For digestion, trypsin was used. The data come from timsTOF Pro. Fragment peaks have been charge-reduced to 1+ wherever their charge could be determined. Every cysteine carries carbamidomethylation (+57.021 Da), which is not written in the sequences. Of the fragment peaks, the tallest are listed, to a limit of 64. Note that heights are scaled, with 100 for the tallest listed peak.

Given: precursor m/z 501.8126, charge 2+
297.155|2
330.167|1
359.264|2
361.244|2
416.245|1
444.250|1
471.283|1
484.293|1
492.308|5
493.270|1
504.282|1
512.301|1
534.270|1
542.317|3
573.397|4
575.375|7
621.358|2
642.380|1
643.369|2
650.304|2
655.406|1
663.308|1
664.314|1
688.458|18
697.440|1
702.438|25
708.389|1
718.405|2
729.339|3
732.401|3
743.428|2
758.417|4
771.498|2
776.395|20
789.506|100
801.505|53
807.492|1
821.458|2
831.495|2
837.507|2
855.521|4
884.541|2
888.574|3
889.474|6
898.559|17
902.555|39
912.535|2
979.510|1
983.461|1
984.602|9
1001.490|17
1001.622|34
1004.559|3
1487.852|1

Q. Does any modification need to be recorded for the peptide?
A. Yes. Modification entry: hydroxyisobutyrylation on K5.

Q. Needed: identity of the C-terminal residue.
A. Lysine, written K.

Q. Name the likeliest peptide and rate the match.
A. NVTLK[hydroxyisobutyryl]TIK 90%

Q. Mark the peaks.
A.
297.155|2 b3-H2O
330.167|1 ?
359.264|2 ?
361.244|2 y3
416.245|1 ?
444.250|1 ?
471.283|1 ?
484.293|1 ?
492.308|5 ?
493.270|1 ?
504.282|1 ?
512.301|1 ?
534.270|1 ?
542.317|3 ?
573.397|4 ?
575.375|7 y4
621.358|2 ?
642.380|1 b5
643.369|2 ?
650.304|2 ?
655.406|1 ?
663.308|1 ?
664.314|1 ?
688.458|18 y5
697.440|1 ?
702.438|25 ?
708.389|1 ?
718.405|2 ?
729.339|3 ?
732.401|3 ?
743.428|2 b6
758.417|4 ?
771.498|2 y6-H2O
776.395|20 ?
789.506|100 y6
801.505|53 ?
807.492|1 ?
821.458|2 ?
831.495|2 ?
837.507|2 ?
855.521|4 ?
884.541|2 ?
888.574|3 y7
889.474|6 ?
898.559|17 ?
902.555|39 ?
912.535|2 ?
979.510|1 ?
983.461|1 ?
984.602|9 ?
1001.490|17 ?
1001.622|34 ?
1004.559|3 ?
1487.852|1 ?

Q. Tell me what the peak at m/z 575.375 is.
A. Ion: y4. m/z: 575.375. Corresponds to the last 4 residues (KTIK), charge 1+.

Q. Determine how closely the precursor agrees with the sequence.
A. Calc. m/z 501.8133, error -1.4 ppm.